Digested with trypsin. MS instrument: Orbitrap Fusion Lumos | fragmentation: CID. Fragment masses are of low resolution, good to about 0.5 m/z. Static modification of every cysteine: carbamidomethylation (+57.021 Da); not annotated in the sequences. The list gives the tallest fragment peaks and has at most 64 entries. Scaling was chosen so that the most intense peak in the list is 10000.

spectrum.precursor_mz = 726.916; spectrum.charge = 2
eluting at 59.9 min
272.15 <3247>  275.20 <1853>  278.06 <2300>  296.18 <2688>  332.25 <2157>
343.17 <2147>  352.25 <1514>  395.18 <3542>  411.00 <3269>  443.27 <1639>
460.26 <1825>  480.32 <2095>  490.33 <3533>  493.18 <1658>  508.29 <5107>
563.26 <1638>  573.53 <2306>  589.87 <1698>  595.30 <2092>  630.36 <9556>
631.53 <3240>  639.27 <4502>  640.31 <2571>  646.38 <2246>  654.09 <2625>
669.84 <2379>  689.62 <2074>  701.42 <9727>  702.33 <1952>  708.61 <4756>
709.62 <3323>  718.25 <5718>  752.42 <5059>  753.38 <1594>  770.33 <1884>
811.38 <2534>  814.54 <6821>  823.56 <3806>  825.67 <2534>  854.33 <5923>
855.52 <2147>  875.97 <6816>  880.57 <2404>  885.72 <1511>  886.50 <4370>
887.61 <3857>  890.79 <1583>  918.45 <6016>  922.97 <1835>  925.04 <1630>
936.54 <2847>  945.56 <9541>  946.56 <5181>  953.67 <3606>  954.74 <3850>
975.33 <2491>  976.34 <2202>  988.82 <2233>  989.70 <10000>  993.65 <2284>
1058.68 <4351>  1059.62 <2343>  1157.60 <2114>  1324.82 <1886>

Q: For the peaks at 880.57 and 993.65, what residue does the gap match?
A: Subtraction gives 113.08, which matches the residue mass of leucine or isoleucine (L/I) (113.08).

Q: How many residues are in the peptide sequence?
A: A total of 15 residues.

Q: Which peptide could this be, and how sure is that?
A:
#1 PPTVIMLAGLQGAGK (prob. 0.99)

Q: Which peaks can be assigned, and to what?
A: y3 at 275.20; y4 at 332.25; y5 at 460.26; y7 at 630.36; y8 at 701.42; y9 at 814.54; y10 at 945.56; y11 at 1058.68; y12 at 1157.60; b3 at 296.18; b4 at 395.18; b5 at 508.29; b6 at 639.27; b7 at 752.42; b8 at 823.56; b9 at 880.57; b10 at 993.65; y5-17 at 443.27; b5-18 at 490.33; a5 at 480.32; p-18^2 at 718.25; y7 iso1 at 631.53; y8 iso1 at 702.33; b7 iso1 at 753.38; y10 iso1 at 946.56; y11 iso1 at 1059.62

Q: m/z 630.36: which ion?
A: m/z 630.36 is assigned as y7, that is, the last 7 residues (GLQGAGK), charge 1+.

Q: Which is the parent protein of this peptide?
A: Signal recognition particle protein (ffh, U1F8Y4), residues 99 to 113.

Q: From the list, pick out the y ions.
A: y3, y4, y5, y7, y8, y9, y10, y11 and y12.